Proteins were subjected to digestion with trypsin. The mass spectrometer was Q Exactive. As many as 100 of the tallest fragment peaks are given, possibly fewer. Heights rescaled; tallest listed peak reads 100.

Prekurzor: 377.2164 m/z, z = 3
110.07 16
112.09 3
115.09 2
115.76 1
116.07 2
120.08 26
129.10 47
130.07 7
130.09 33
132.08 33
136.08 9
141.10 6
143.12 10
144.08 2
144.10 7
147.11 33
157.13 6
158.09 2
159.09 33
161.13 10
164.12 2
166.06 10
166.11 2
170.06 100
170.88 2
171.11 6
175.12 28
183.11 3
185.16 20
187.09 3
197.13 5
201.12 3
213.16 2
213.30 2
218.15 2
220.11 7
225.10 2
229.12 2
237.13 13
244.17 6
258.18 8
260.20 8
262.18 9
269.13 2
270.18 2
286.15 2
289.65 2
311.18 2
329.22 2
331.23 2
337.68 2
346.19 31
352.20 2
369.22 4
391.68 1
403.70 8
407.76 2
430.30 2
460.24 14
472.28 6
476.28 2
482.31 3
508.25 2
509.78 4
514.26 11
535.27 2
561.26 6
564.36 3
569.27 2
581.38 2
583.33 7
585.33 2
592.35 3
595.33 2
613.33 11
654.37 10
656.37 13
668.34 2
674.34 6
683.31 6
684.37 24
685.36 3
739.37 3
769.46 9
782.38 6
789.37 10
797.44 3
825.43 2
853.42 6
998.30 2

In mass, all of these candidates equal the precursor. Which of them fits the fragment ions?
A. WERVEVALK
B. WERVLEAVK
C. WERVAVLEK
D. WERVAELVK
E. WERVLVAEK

A (WERVEVALK).

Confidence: 99%
Labelled peaks:
mz,ion
129.10,y1-H2O
159.09,imm(W)
130.09,y1-NH3
147.11,y1
260.20,y2
683.31,b5-NH3
853.42,b7-NH3
472.28,y8^2
782.38,b6-NH3
112.09,imm(R-NH3)
331.23,y3
286.15,b4^2
407.76,y7^2
430.30,y4